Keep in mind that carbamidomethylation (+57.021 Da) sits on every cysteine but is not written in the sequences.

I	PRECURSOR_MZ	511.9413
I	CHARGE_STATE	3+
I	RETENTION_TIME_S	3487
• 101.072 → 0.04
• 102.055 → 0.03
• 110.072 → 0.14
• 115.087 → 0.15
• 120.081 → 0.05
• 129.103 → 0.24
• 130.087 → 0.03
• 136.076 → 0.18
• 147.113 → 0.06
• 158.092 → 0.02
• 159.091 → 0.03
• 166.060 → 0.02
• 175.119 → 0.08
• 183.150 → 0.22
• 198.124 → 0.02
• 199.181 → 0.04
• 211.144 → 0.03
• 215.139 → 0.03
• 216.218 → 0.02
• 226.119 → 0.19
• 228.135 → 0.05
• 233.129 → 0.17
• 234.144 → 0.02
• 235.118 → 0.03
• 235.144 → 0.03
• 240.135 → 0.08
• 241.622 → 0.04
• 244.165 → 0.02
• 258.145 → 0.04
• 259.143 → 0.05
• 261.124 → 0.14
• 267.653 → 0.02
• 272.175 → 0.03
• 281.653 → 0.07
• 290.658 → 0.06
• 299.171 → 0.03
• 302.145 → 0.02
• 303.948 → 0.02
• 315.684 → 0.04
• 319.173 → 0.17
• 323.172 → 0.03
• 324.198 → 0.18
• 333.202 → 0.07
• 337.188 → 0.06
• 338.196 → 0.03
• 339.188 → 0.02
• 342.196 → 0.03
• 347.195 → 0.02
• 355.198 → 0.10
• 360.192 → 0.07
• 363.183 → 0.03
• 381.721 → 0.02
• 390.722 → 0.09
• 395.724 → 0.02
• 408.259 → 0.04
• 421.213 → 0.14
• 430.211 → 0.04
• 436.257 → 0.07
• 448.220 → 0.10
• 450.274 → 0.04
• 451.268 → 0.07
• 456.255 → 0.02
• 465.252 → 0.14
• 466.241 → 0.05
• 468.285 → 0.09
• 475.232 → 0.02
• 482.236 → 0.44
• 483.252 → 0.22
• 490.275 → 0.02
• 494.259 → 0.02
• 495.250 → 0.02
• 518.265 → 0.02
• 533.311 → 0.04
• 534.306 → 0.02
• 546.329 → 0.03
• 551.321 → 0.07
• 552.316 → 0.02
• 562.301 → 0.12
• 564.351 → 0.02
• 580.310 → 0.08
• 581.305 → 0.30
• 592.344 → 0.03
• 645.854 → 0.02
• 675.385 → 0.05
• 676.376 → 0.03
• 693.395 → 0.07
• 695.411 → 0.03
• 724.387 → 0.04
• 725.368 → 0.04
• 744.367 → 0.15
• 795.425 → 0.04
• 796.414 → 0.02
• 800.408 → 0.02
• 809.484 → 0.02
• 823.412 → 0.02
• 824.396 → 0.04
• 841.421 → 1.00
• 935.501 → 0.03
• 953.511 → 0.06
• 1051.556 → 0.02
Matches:
1) EKPQPIPYVYGSR - secure
Calculated mass: 1532.7987 Da
Error: +2.2 ppm
Share of listed intensity explained: 64%
Bonds covered: 10 of 12
Protein's organism: Mus musculus
Fragment ions:
175.119 → y1
319.173 → y3
482.236 → y4
241.622 → y4(2+)
581.305 → y5
744.367 → y6
841.421 → y7
421.213 → y7(2+)
1051.556 → y9
258.145 → b2
355.198 → b3
483.252 → b4
580.310 → b5
290.658 → b5(2+)
693.395 → b6
395.724 → b7(2+)
953.511 → b8
158.092 → y1-NH3
302.145 → y3-NH3
823.412 → y7-H2O
824.396 → y7-NH3
240.135 → b2-H2O
337.188 → b3-H2O
233.129 → b4-H2O(2+)
562.301 → b5-H2O
281.653 → b5-H2O(2+)
675.385 → b6-H2O
338.196 → b6-H2O(2+)
935.501 → b8-H2O
102.055 → a1
552.316 → a5
183.150 → internal PI-CO
198.124 → internal PQ-CO
211.144 → internal PI
226.119 → internal PQ
261.124 → internal PY
323.172 → internal PQP
360.192 → internal PYV
436.257 → internal PQPI
451.268 → internal KPQP
533.311 → internal PQPIP
101.072 → imm(Q)
136.076 → imm(Y)

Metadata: The sample was sourced from Mus musculus. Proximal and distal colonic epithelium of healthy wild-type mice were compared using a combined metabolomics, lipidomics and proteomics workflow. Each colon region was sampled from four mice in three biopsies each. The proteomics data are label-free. The sample: genotype: wild type; health: healthy. Peptides were generated by digestion with trypsin. Acquisition: HCD on Q Exactive HF-X.